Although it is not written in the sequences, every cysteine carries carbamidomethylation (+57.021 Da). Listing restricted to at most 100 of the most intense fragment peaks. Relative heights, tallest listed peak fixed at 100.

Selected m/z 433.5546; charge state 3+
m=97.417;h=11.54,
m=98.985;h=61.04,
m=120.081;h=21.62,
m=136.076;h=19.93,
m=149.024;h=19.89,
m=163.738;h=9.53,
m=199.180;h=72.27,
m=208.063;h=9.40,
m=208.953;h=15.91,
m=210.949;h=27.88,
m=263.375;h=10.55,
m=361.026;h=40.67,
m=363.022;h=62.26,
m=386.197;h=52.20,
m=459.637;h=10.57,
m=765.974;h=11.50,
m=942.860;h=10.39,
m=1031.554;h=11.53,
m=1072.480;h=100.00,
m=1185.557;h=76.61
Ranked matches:
  ILADDYNRYR [90%]
Elemental formula: C57H87N17O18; Theoretical neutral mass: 1297.6415 Da; Share of listed intensity explained: 49%; Cleavages seen: 3 of 9; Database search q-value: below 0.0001; Protein match: CBS domain-containing protein (NVIE_003940, A0A060HMZ3); Residues: 128-137; Precursor neutral mass: 1297.642 Da; Order taken from the database: A3-D5, Y6-R10
Assigned peaks:
386.197 y(5)^2
1072.480 y(8)
1185.557 y(9)
199.180 a(2)
136.076 imm. Y

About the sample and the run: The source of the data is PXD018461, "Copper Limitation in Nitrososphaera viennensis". The sample is from Nitrososphaera viennensis EN76. Sample conditions: strain: EN76; material: cells; treatment: copper limitation (TETA chelator); time: 13 days; extract: TRIzol protein extract. Proteolysis was carried out with trypsin. For these measurements the instrument was Q Exactive Plus. The peak lists were processed by MaxQuant, which moves fragments of known charge to their 1+ m/z.